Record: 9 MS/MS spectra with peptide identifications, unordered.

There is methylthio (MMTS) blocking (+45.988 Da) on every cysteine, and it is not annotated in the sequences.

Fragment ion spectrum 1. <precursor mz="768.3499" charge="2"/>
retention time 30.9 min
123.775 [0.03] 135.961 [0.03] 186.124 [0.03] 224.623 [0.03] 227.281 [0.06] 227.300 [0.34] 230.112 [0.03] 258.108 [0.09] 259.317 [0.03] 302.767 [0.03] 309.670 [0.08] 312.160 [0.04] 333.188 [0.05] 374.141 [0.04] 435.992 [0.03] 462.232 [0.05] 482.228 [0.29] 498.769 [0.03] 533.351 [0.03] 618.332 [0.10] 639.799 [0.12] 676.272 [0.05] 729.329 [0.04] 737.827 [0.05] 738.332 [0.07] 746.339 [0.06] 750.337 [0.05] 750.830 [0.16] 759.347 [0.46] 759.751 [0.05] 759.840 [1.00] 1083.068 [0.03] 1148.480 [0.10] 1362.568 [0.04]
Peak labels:
a2	230.112
b2	258.108
y3	333.188
y4	462.232
y8²⁺	482.228
y5	618.332
y11²⁺	639.799
precursor-H2O²⁺	759.347
precursor-NH3²⁺	759.840
y10-NH3	1148.480
Leading candidate: QEISDETDRETGR [90%]

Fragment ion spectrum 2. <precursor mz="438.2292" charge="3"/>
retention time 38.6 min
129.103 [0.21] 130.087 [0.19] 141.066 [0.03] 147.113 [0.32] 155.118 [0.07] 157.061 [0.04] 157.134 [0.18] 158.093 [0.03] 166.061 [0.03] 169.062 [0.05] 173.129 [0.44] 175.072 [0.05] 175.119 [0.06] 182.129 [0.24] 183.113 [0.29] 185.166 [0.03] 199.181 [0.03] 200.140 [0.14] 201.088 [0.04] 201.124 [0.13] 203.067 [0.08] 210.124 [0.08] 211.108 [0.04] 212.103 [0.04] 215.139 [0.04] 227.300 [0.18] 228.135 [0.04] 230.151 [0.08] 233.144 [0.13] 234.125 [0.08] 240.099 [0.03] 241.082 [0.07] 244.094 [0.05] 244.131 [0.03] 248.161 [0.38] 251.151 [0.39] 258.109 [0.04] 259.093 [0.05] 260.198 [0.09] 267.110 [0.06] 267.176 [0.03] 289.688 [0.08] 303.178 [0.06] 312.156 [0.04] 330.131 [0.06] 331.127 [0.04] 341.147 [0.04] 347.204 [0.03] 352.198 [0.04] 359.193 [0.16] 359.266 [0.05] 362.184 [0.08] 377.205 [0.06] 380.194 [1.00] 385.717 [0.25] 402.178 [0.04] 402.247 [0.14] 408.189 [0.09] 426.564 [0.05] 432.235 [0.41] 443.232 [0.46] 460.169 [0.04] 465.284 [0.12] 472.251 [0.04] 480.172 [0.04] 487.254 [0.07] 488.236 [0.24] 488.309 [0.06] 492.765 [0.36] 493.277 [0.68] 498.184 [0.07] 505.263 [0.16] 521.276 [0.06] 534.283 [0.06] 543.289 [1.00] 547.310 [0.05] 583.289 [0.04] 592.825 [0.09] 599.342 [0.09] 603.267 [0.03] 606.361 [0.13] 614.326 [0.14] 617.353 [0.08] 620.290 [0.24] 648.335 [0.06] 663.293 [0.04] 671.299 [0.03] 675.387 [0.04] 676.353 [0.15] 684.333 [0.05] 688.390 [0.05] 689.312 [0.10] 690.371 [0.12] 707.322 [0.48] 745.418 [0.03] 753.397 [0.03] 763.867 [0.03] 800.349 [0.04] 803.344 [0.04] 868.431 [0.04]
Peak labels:
y1-H2O	129.103
y1-NH3	130.087
y1	147.113
int LS-CO	173.129
int SD-CO	175.072
int LS-H2O	183.113
int LS	201.124
int SD	203.067
y2-H2O	230.151
int QE-H2O	240.099
int DQ	244.094
y4-H2O²⁺	244.131
y2	248.161
b2	251.151
int QE	258.109
int HE	267.110
int SDQ	331.127
b6²⁺	347.204
a3	352.198
y3-H2O	359.193
b3-H2O	362.184
y3	377.205
b3	380.194
int SDQE	460.169
a4	465.284
y4-H2O	487.254
y4-NH3	488.236
b4	493.277
y4	505.263
y5-NH3	603.267
b5	606.361
y5	620.290
b6-H2O	675.387
y6-H2O	689.312
y6	707.322
Leading candidate: LHEILSDQETK [99%]

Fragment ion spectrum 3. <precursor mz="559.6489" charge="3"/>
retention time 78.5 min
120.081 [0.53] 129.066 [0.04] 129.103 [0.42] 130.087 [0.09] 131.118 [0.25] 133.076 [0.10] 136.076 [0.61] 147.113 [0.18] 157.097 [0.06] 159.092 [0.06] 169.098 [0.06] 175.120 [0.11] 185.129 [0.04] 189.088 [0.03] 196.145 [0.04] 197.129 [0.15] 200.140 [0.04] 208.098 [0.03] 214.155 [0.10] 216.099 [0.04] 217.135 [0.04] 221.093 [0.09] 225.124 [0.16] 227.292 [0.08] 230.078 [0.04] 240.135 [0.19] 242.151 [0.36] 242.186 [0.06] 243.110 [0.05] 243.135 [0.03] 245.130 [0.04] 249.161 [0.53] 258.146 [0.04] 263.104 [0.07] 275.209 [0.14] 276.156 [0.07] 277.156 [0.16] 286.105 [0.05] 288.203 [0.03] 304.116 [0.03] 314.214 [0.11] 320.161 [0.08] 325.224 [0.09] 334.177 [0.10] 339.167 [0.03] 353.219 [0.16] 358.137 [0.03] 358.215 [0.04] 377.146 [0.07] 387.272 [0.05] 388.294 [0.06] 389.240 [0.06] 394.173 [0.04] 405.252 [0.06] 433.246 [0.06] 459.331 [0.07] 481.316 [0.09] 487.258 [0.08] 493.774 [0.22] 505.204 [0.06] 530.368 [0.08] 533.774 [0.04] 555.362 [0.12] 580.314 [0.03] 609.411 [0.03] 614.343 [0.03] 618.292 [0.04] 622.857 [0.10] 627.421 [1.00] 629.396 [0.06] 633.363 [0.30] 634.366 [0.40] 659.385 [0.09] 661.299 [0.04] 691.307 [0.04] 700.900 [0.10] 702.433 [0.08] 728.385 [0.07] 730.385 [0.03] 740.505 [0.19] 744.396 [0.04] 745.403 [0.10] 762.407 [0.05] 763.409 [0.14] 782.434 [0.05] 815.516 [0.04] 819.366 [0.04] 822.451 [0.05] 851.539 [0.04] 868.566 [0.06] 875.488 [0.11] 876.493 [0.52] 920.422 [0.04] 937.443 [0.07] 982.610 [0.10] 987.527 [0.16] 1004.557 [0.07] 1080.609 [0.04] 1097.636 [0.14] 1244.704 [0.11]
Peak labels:
Imm-F	120.081
y1-H2O	129.103
y1-NH3	130.087
Imm-Y	136.076
y1	147.113
int GV	157.097
int PA	169.098
int AL	185.129
int QL-CO	214.155
int YG	221.093
int DN	230.078
int PAA	240.135
int QL	242.151
int LK	242.186
int NQ	243.110
a2	249.161
int FD	263.104
y2	275.209
b2	277.156
y6²⁺	314.214
int YGV	320.161
b3	334.177
int LPAA	353.219
int DNQ	358.137
int FDN	377.146
y3	388.294
a4	405.252
b4	433.246
y4	459.331
int PAALK	481.316
int FDNQ	505.204
y5	530.368
b5	580.314
y11-NH3²⁺	614.343
y11²⁺	622.857
y6	627.421
y13²⁺	700.900
y7	740.505
y14²⁺	782.434
y8-NH3	851.539
y8	868.566
b8-NH3	920.422
b8	937.443
y9	982.610
y10-NH3	1080.609
y10	1097.636
y11	1244.704
Leading candidate: IYGVFDNQLPAALKK [99%]

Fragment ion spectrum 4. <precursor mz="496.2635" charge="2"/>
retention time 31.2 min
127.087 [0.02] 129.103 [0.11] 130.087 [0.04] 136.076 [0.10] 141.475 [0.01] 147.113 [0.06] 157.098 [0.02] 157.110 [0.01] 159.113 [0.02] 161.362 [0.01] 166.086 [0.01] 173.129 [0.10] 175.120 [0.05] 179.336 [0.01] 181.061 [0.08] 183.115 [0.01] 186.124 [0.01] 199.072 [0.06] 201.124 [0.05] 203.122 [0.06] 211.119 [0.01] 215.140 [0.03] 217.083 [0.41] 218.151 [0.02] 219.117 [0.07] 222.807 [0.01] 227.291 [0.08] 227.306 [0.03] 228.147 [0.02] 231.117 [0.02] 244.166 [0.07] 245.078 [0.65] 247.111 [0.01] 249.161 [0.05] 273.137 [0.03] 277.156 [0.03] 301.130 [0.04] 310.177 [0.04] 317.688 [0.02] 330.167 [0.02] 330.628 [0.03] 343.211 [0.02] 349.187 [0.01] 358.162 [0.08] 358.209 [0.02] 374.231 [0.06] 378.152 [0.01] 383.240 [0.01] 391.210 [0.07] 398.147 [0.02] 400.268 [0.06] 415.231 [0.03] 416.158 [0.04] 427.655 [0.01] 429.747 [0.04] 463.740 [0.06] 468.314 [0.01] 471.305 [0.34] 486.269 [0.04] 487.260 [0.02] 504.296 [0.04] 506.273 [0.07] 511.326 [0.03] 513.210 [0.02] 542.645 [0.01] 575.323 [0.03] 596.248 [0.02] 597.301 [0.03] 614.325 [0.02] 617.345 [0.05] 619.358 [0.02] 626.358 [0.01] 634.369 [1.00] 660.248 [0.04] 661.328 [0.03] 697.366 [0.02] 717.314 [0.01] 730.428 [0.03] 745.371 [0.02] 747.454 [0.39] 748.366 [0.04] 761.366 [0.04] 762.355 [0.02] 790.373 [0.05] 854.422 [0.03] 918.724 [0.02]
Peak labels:
y1-H2O	129.103
y1-NH3	130.087
Imm-Y	136.076
y1	147.113
a2	217.083
int AR	228.147
y2	244.166
b2	245.078
int IY-CO	249.161
int IY	277.156
y5²⁺	317.688
a3	330.167
b3	358.162
y6²⁺	374.231
y3-NH3	383.240
int YAR	391.210
y3	400.268
y7-H2O²⁺	429.747
y4	471.305
precursor-H2O²⁺	487.260
int IYAR	504.296
y5-NH3	617.345
y5	634.369
y6-NH3	730.428
y6	747.454
b6	748.366
Leading candidate: DEIYARPK [99%]

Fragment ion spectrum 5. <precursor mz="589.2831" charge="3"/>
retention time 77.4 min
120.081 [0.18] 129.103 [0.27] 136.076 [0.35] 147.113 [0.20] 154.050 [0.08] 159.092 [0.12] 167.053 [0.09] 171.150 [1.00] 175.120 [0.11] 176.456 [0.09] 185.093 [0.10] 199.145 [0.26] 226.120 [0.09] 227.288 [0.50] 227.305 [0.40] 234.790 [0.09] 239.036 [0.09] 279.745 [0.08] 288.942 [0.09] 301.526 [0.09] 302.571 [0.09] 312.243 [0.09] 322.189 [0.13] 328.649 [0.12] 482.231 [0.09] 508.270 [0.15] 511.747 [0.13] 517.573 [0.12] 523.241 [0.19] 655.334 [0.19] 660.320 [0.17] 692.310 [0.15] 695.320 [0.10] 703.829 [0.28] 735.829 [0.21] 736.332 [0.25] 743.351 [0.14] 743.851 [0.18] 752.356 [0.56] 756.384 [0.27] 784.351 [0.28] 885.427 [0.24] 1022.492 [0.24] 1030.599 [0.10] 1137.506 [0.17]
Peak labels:
Imm-F	120.081
Imm-W	159.092
a2	171.150
y1	175.120
int PS	185.093
b2	199.145
y2	322.189
y3	508.270
y7²⁺	511.747
y12³⁺	523.241
y4	655.334
y10²⁺	692.310
y11-CH4SO²⁺	703.829
y11²⁺	735.829
y11²⁺ isotope	736.332
y12-CH4SO²⁺	752.356
y5	756.384
y12²⁺	784.351
y6	885.427
y7	1022.492
y8	1137.506
Leading candidate: VVPSM(+15.99)VDHETFWFR [99%]

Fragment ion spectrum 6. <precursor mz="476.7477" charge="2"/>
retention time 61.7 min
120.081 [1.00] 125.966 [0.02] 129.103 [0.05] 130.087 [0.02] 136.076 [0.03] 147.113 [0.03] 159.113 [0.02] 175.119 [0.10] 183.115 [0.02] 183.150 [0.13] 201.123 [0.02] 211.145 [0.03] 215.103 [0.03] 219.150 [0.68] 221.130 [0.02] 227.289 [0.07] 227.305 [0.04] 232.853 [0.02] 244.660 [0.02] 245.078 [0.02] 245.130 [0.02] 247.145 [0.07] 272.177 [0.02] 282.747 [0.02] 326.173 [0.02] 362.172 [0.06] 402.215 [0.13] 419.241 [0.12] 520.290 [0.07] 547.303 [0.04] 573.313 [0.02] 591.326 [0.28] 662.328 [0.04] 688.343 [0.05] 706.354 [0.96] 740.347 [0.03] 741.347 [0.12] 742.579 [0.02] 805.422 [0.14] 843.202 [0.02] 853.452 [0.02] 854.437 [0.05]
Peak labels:
Imm-F	120.081
y1	175.119
int VD	215.103
a2	219.150
int PF	245.130
b2	247.145
b3	362.172
y3-NH3	402.215
y3	419.241
y4	520.290
y5-H2O	573.313
y5	591.326
y6-H2O	688.343
y6	706.354
y7	805.422
Leading candidate: FVDATPFR [99%]

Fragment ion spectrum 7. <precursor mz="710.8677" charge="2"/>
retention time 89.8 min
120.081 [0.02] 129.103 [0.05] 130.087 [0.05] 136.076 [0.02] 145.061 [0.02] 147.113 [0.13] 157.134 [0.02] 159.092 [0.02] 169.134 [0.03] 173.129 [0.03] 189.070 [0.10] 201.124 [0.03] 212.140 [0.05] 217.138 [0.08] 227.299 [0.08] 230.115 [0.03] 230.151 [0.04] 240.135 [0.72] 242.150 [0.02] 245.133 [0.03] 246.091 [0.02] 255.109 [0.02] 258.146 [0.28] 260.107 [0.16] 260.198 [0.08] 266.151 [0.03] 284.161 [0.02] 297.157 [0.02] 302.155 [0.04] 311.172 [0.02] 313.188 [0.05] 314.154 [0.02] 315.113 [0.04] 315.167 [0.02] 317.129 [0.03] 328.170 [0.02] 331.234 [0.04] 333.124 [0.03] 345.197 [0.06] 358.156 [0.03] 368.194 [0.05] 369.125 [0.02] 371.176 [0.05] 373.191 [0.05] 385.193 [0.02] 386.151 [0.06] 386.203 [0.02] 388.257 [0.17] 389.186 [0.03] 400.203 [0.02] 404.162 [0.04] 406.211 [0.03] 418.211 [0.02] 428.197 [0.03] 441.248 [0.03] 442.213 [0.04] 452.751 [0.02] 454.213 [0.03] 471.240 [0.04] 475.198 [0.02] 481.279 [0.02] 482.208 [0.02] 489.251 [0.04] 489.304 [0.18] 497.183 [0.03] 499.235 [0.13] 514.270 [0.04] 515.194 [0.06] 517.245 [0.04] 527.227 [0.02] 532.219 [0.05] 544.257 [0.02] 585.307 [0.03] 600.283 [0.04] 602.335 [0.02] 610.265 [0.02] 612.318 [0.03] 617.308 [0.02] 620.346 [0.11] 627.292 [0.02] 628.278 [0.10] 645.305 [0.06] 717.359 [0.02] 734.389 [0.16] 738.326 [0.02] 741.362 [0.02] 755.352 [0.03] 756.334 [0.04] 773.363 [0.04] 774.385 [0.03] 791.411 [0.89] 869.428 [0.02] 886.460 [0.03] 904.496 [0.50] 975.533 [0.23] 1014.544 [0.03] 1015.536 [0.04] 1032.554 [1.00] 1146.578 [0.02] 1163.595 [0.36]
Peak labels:
y1-H2O	129.103
y1-NH3	130.087
b2	145.061
y1	147.113
int SI-CO	173.129
int MG	189.070
int SI	201.124
int IM-CO	217.138
int TGA	230.115
a3	230.151
b3-H2O	240.135
int GAL	242.150
int IM	245.133
int NM	246.091
b3	258.146
int MGA	260.107
y2	260.198
int IMG	302.155
y3	331.234
b4-H2O	371.176
int IMGA	373.191
y4	388.257
b4	389.186
int GNMT	404.162
b5-H2O	428.197
y9²⁺	452.751
a6	489.251
y5	489.304
b6-H2O	499.235
b6	517.245
y6-H2O	602.335
b7-H2O	612.318
y6	620.346
y7-NH3	717.359
y7	734.389
y8-NH3	774.385
y8	791.411
y9	904.496
y10	975.533
y11-H2O	1014.544
y11-NH3	1015.536
y11	1032.554
y12-NH3	1146.578
y12	1163.595
Leading candidate: GSIMGALGNMTGAIK [99%]

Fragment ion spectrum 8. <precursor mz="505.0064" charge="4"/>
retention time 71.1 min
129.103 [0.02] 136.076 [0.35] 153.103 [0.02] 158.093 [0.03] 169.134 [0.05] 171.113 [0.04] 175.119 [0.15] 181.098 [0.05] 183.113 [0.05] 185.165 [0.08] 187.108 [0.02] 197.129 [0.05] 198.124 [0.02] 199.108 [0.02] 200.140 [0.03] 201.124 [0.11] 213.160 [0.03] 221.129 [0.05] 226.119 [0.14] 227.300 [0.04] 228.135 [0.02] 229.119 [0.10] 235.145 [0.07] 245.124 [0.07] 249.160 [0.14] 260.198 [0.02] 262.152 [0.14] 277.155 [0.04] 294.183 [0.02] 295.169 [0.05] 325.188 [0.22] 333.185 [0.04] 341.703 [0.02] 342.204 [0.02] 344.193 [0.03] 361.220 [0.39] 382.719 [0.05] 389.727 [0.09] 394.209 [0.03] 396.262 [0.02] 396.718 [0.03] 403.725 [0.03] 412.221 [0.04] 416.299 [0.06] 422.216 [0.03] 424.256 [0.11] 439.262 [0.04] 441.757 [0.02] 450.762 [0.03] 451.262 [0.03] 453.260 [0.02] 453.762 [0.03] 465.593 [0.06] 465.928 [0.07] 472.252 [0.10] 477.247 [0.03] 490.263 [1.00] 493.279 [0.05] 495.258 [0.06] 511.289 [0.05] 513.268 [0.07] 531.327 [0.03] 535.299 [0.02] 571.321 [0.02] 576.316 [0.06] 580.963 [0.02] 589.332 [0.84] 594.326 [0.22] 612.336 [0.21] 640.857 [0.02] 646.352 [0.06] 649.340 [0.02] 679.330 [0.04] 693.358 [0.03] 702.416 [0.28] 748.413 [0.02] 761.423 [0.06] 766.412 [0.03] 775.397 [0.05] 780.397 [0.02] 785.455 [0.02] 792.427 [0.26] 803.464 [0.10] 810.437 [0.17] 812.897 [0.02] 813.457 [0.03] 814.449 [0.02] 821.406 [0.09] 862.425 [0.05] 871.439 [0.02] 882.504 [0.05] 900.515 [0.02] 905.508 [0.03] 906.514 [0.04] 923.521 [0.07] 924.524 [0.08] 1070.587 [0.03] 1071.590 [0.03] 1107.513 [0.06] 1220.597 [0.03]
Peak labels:
y1-H2O	129.103
Imm-Y	136.076
y3-NH3²⁺	200.140
a2	249.160
b2	277.155
y3	416.299
y4	531.327
y15³⁺	580.963
y5	646.352
y11²⁺	679.330
y6	775.397
y14-NH3²⁺	812.897
y14²⁺	821.406
y7	862.425
y9	1107.513
y10	1220.597
Leading candidate: LYVGNLHINMSEDDLRK [90%]

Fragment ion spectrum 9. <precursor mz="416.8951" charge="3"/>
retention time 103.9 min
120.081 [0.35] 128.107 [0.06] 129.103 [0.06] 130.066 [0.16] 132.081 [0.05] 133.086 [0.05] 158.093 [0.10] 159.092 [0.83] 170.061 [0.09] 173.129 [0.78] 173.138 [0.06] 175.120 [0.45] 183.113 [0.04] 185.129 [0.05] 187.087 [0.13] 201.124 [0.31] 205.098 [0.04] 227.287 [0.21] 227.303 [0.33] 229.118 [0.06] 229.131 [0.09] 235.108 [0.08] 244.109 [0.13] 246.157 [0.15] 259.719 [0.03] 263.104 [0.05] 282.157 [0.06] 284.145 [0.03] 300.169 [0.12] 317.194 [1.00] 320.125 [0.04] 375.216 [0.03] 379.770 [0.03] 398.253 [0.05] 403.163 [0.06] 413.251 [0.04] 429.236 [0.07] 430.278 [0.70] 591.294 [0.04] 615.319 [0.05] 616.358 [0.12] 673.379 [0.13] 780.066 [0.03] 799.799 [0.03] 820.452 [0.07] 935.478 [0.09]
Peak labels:
Imm-F	120.081
y1-NH3	158.093
Imm-W	159.092
a2	173.129
y1	175.120
b2-H2O	183.113
int IA	185.129
b2	201.124
int FG	205.098
int LD	229.118
y2-NH3	229.131
int DF-CO	235.108
int GW	244.109
y2	246.157
int DF	263.104
y3-NH3	300.169
y3	317.194
int DFG	320.125
y4-NH3	413.251
b4	429.236
y4	430.278
b6-H2O	615.319
y5	616.358
y6	673.379
y7	820.452
y8	935.478
Leading candidate: TVLDFGWIAAR [99%]

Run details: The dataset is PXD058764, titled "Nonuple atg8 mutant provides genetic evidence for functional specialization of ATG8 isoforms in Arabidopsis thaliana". Organism: Arabidopsis thaliana. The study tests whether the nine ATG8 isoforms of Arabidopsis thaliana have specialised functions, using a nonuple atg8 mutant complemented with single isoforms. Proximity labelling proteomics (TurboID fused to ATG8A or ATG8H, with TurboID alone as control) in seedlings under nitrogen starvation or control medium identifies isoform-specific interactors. enzyme=trypsin. Note that the data were acquired on Orbitrap Exploris 480 with HCD fragmentation.